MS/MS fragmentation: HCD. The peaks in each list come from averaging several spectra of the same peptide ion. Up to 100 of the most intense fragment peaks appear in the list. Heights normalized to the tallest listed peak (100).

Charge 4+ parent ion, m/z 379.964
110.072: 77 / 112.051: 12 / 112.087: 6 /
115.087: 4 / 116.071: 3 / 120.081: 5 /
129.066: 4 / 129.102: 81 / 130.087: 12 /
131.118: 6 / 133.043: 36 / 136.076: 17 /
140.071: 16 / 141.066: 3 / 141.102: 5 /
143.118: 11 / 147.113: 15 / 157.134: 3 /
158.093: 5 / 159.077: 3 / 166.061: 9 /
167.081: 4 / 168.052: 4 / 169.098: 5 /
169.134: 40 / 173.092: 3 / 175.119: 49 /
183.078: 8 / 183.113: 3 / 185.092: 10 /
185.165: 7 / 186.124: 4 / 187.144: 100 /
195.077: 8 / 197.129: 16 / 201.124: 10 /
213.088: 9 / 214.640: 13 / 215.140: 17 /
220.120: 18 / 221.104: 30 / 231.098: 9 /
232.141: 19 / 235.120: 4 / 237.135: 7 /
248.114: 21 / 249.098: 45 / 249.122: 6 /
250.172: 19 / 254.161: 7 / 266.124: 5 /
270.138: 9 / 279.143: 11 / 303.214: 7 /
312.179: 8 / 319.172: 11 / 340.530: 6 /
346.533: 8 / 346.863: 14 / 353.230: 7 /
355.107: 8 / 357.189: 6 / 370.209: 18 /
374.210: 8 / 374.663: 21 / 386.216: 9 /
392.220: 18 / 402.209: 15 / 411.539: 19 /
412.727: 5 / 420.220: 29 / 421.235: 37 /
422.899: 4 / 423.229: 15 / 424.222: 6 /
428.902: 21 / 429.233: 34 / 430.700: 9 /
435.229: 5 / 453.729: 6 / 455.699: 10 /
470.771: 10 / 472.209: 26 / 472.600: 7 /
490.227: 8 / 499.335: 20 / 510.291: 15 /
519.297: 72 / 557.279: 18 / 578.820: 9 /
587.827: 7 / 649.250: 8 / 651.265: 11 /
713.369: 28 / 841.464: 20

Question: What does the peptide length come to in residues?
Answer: Length: 14 residues.

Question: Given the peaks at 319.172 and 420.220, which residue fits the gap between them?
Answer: The residue mass of threonine (T) is 101.048, which matches the gap of 101.048.

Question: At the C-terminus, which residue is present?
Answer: Arginine, symbol R.

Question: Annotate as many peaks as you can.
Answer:
y1 +R	175.119
y3 +GS	319.172
y4 +T	420.220
y5 +H	557.279
y5++	279.143
y7 +GV	713.369
y7++	357.189
y8 +K	841.464
y8++	421.235
y9++ +V	470.771
y10++ +P	519.297
y10+++	346.533
y11++ +H	587.827
y11+++	392.220
y13+++ +LQ	472.600
b2 +TL	215.140
y1-NH3	158.093
y4-H2O	402.209
y5-H2O++	270.138
y8-NH3++	412.727
y10-H2O++	510.291
y11-H2O++	578.820
b2-H2O	197.129
a2	187.144
int(TG-H2O)	141.066
int(TG)	159.077
int(KG)	186.124
int(HP)	235.120
int(VH)	237.135
int(QH)	266.124
imm. H	110.072
imm. R-NH3	112.087

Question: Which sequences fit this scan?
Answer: TLQHPVKGVHTGSR
Conf.: very high
Competing matches: nothing close